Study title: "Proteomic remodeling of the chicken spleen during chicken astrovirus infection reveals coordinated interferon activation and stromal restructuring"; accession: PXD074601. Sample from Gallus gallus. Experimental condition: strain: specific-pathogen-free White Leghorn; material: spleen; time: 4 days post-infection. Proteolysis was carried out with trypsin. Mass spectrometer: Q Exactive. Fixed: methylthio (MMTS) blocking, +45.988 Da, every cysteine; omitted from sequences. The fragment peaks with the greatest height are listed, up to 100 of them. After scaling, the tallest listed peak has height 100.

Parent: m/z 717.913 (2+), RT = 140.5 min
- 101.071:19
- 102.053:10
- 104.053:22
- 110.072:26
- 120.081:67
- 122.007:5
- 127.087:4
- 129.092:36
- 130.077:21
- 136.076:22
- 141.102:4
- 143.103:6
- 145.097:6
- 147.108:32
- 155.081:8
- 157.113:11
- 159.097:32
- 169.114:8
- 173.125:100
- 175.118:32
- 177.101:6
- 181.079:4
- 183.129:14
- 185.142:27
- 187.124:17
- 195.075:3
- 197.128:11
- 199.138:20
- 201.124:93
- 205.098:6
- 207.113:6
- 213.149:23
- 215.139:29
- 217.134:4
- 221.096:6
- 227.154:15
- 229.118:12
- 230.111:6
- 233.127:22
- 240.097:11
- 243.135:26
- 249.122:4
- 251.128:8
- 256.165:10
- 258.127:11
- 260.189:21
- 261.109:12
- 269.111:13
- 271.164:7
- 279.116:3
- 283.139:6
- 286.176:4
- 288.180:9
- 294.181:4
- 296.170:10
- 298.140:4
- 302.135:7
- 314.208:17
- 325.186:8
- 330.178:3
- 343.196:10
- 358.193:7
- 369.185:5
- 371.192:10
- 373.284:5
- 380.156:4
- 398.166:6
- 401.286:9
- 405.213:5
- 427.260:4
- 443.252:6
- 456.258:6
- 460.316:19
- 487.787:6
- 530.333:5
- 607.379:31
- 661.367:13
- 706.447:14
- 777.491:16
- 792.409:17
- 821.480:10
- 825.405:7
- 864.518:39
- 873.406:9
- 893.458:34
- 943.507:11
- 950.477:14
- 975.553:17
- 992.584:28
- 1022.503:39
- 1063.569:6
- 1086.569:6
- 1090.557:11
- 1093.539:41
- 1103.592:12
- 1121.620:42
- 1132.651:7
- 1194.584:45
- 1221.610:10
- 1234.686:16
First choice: SLIEQSAVFSILK - 0.99
Chemical formula: C66H111N15O20 | Calculated monoisotopic mass: 1433.8130 Da | Explained intensity: 29% | Bond coverage: 9 of 12 | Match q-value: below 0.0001 | Neutral mass: 1433.811 Da | Order not shown by the fragments: S1-L2, I11-K13
Labelled peaks: 201.124 (b2+); 120.081 (imm. F); 1121.620 (y10+); 864.518 (y8+); 607.379 (y5+); 992.584 (y9+); 460.316 (y4+); 101.071 (imm. Q); 975.553 (y9-NH3+); 314.208 (b3+); 1234.686 (y11+); 777.491 (y7+); 706.447 (y6+); 1103.592 (y10-H2O+); 371.192 (internal IEQ); 487.787 (y9-H2O++); 443.252 (b4+); 373.284 (y3+); 405.213 (internal SAVF)
Likely interfering peptide: GAITAETMMEILR (2+, m/z 718.37): 175.118 (y1+); 343.196 (b4+); 401.286 (y3+); 530.333 (y4+); 661.367 (y5+); 792.409 (y6+); 893.458 (y7+); 1022.503 (y8+); 1093.539 (y9+); 1194.584 (y10+)